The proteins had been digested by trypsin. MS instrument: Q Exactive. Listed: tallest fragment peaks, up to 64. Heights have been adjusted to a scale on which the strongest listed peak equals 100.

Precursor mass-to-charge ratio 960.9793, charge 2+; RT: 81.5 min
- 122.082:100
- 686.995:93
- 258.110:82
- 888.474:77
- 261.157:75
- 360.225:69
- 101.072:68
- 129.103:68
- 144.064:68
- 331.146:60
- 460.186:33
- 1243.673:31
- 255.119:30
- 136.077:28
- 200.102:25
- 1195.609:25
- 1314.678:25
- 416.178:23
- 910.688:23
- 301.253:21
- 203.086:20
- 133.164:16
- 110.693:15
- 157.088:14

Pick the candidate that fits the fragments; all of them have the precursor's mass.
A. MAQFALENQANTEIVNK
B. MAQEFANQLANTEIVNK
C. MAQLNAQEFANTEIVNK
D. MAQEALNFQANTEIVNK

B, sequence MAQEFANQLANTEIVNK.

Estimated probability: 99%
Marked peaks: 261.16 is y2; 360.23 is y3; 888.47 is y8; 1243.67 is y11; 1314.68 is y12; 203.09 is b2; 331.15 is b3; 460.19 is b4; 129.10 is y1-H2O; 416.18 is internal ANTE; 101.07 is imm Q